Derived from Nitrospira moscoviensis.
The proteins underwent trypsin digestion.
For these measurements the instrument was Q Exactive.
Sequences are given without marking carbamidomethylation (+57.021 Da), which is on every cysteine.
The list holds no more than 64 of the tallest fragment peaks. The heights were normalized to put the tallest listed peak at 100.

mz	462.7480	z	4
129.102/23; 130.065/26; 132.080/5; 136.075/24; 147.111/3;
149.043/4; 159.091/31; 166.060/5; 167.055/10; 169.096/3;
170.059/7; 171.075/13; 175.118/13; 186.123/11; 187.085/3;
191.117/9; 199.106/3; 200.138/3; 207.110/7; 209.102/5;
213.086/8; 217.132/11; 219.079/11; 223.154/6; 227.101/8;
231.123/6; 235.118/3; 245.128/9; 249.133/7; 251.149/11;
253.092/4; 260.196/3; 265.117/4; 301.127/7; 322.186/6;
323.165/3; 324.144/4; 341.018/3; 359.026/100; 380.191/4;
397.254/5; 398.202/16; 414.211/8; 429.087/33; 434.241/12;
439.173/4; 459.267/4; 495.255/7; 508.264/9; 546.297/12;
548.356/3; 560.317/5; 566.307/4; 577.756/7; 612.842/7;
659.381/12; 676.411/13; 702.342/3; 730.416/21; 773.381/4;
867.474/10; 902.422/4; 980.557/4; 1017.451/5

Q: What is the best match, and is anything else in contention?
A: GKPDPEPFLHALSGLNR
Est. probability: 99%
Close rivals: none in contention

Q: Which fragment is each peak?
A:
ion	m/z
y7	730.416
b4	398.202
y1	175.118
y6	659.381
y5	546.297
y8^2	434.241
b2	186.123
y8	867.474
y11^2	612.842
b5	495.255
y4	459.267
y9	980.557
b4-18	380.191
internal PFLHA	566.307
b2-17	169.096
Likely also present: FAYEWHDEAGHWFR (4+, m/z 463.46): y2 322.186, y3 508.264, y5 702.342, y6 773.381, y7 902.422, y8 1017.451